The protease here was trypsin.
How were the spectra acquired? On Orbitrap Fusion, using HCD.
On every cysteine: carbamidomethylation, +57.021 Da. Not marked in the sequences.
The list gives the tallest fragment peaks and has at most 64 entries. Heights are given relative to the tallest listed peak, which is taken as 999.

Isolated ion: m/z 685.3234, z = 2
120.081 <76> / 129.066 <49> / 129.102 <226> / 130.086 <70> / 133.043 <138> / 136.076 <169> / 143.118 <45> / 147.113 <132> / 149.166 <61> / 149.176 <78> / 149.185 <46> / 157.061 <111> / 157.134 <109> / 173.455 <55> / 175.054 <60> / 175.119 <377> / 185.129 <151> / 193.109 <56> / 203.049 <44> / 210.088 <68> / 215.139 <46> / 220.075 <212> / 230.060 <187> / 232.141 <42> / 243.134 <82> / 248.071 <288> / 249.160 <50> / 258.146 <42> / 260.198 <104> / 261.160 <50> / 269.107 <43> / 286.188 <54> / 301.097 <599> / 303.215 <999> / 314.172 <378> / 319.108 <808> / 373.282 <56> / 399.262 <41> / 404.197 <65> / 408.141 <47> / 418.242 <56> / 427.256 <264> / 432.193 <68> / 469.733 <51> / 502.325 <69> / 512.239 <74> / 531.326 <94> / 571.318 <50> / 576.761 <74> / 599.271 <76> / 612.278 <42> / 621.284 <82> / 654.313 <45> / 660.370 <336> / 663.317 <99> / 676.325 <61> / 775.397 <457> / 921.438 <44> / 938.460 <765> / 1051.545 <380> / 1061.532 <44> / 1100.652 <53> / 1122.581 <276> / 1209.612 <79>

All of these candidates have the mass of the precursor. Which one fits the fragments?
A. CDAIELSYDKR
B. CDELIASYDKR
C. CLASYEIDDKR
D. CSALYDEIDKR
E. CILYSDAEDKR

Best fit: D

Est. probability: 99%
Fragment assignments:
303.215  y_2
319.108  b_3
938.460  y_7
301.097  b_3-H2O
775.397  y_6
1051.545  y_8
175.119  y_1
660.370  y_5
248.071  b_2
1122.581  y_9
220.075  a_2
230.060  b_2-H2O
136.076  imm Y
185.129  AL internal
133.043  a_1
157.134  AL-CO internal
531.326  y_4
243.134  EI internal
1209.612  y_10
432.193  b_4
404.197  a_4
676.325  parent-H2O++
418.242  y_3
286.188  y_2-NH3
469.733  y_7++
408.141  YDE internal
215.139  EI-CO internal
921.438  y_7-NH3